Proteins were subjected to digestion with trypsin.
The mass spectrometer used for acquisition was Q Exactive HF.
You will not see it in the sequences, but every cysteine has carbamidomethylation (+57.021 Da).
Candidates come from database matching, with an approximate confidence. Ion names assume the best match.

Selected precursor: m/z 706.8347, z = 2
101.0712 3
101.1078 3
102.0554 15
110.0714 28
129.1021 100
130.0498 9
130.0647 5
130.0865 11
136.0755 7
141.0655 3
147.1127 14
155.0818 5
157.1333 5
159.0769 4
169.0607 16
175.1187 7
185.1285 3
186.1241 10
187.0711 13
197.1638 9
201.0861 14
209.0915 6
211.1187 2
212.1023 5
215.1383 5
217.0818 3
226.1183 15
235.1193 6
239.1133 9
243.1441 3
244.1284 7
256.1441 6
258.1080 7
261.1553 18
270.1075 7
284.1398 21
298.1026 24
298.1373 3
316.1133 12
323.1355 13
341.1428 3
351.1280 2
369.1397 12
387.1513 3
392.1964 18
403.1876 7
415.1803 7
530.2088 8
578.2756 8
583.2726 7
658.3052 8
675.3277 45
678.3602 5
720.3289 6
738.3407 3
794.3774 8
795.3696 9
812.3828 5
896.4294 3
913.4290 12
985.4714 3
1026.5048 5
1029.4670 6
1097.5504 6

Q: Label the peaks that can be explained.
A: y1 +K at 147.1127, y2 +N at 261.1553, y3 +M at 392.1964, y4 +W at 578.2756, y5 +P at 675.3277, y6 +H at 812.3828, y7 +T at 913.4290, y9 +AI at 1097.5504, b2 +EG at 187.0711, b3 +E at 316.1133, b4 +A at 387.1513, b7 +ITH at 738.3407, y1-H2O at 129.1021, y1-NH3 at 130.0865, y2-H2O at 243.1441, y2-NH3 at 244.1284, y5-NH3 at 658.3052, b2-H2O at 169.0607, b3-H2O at 298.1026, b4-H2O at 369.1397, b6-H2O at 583.2726, b7-H2O at 720.3289, a1 at 102.0554, a2 at 159.0769, int. AI-CO at 157.1333, int. AI at 185.1285, int. EA at 201.0861, int. TH-CO at 211.1187, int. IT at 215.1383, int. HP at 235.1193, int. TH at 239.1133, int. PW-CO at 256.1441, int. GEA at 258.1080, int. PW at 284.1398, int. PWM at 415.1803, immonium K at 101.1078, immonium H at 110.0714

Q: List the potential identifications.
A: EGEAITHPWMNK
Confidence: firm, 99%

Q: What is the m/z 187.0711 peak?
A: That's b2 at m/z 187.0711, in other words the first 2 residues (EG), charge 1+.

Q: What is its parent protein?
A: Protein translocase subunit SecA (secA, N0B8Y0, Hyphomicrobium denitrificans), residues 662 to 673.